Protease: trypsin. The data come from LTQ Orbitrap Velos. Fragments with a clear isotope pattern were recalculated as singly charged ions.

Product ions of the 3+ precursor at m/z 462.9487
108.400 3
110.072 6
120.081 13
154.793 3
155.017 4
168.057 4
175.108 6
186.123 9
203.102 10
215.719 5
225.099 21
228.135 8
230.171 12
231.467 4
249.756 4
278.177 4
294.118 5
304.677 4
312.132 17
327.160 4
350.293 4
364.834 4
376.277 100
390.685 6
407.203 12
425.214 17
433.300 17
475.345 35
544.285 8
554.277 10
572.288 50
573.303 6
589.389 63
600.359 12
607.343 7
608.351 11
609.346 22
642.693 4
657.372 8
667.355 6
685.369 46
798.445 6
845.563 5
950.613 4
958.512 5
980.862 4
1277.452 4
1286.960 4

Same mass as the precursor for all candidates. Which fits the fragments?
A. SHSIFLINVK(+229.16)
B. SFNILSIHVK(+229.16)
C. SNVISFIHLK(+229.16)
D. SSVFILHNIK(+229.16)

A
Series b and y, matched ions: 9 for A, 2 for B, 1 for C and 1 for D.

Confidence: 99%
Ion assignments:
- y1, 376.277
- y3, 589.389
- b5, 572.288
- b6, 685.369
- y2, 475.345
- b2, 225.099
- b3, 312.132
- b4, 425.214
- F immonium, 120.081
- cleaved tag, 230.171
- b4-H2O, 407.203
- b5-H2O, 554.277
- a6, 657.372
- int(IN), 228.135
- H immonium, 110.072
- b7, 798.445
- b6-H2O, 667.355
- b3-H2O, 294.118